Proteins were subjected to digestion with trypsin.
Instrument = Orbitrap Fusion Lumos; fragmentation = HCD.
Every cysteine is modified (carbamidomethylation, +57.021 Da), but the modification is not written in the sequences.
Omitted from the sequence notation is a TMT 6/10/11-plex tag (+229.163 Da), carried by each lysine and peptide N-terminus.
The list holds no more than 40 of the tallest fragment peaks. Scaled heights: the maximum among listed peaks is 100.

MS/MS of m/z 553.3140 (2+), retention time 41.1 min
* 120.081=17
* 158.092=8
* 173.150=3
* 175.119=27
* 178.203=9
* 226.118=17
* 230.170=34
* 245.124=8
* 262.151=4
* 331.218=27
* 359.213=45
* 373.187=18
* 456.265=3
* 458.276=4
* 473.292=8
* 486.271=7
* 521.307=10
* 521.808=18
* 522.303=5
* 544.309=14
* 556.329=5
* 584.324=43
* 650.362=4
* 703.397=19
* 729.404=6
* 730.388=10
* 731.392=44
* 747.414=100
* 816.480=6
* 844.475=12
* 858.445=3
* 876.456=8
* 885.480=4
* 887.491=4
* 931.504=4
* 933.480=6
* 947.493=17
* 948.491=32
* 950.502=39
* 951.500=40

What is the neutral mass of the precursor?
With 1.00728 as the proton mass, (m/z − 1.00728) × 2 = 1104.613 Da.

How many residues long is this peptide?
Its length is 7 residues.

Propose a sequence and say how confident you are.
EPQFISR
ID confidence: 99%
Not ruled out: n/a

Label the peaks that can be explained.
175.12 -> y1 +R, 262.15 -> y2 +S, 522.30 -> y4 +FI, 650.36 -> y5 +Q, 747.41 -> y6 +P, 359.21 -> b1 +E, 456.27 -> b2 +P, 584.32 -> b3 +Q, 731.39 -> b4 +F, 844.48 -> b5 +I, 931.50 -> b6 +S, 158.09 -> y1-NH3, 245.12 -> y2-NH3, 729.40 -> y6-H2O, 730.39 -> y6-NH3, 331.22 -> a1, 556.33 -> a3, 703.40 -> a4, 816.48 -> a5, 544.31 -> parent-H2O(2+), 226.12 -> int PQ, 373.19 -> int PQF, 486.27 -> int PQFI, 120.08 -> imm F, 230.17 -> tag ion

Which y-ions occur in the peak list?
y1, y2, y4, y5 and y6.

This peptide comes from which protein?
Vitronectin (Vtn, P29788), residues 330 to 336.

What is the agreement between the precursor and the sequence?
The theoretical value, m/z 553.3138, yields a relative error of +0.4 ppm.